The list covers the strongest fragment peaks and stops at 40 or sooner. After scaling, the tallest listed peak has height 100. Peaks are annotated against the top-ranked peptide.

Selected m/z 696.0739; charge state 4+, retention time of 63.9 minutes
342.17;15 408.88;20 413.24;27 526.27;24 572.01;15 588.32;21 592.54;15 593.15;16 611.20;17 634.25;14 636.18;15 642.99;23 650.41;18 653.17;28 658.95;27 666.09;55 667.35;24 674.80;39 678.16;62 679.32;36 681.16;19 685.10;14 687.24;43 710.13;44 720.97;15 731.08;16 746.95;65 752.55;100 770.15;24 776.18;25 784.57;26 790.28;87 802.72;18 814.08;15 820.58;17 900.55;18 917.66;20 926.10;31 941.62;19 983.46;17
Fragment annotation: 926.10: b14++, 588.32: b3, 408.88: y7++, 941.62: y16++, 900.55: b6, 820.58: y14++, 983.46: b15++, 731.08: b11-H2O++ or b17+++, 720.97: y12++
ID: [+229.1629]-QTEALQNQAQHQEDDHSQMGTR
Assignment confidence: 90%
Could also be: none close
Precursor error: -2.5 ppm | Intensity explained: 15% | Bond coverage: 6 of 21 | Source protein: Isoform 2 of Pyridoxal-dependent decarboxylase domain-containing protein 1 (Pdxdc1, Q99K01-2) | Position in protein: 762-783 | Organism: Mus musculus

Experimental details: Organism(s): Mus musculus. The digestion used trypsin. For these spectra the fragmentation method was CID. Fragment masses are of low resolution, good to about 0.5 m/z.